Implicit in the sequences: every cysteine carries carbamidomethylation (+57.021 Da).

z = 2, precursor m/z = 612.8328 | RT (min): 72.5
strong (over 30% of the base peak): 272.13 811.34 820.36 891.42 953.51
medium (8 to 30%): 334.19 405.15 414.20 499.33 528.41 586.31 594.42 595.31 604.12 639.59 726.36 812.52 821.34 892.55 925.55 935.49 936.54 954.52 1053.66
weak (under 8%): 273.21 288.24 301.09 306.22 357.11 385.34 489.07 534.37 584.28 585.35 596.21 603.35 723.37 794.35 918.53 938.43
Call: LSVNPQSGGLPGV
Confidence in the match: 99%
Runners-up: -
Modifications: none | Formula: C53H89N15O18 | Monoisotopic mass: 1223.6510 Da | Error: +0.0 ppm | Share of listed intensity explained: 52% | Bond coverage: 6 of 12 | Precursor neutral mass: 1223.651 Da | Order not fixed by the main ion series: L1-V3, P5-Q6, P11-V13
Explained peaks: y3 = 272.13, y4 = 385.34, b4 = 414.20, y6 = 499.33, y7 = 586.31, p-H2O 2+ = 604.12, b7 = 726.36, y9-NH3 = 794.35, y9 = 811.34, y9 13C = 812.52, y10 = 925.55, b10-H2O = 935.49, b10-H2O 13C = 936.54, b10 = 953.51, b10 13C = 954.52

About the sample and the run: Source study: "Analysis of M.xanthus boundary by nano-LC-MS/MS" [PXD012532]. Sample origin: Myxococcus xanthus DK 1622. Sample details: strain: DK1622; material: colony cells from interaction zone; medium: CTT agar (1.5%); pairing: wild type with wild type (non-boundary); genotype: wild type. Protein cleavage by trypsin. The mass spectrometer used was LTQ Orbitrap Velos, with CID as the fragmentation method. The fragment scans are low resolution (about ±0.5 m/z).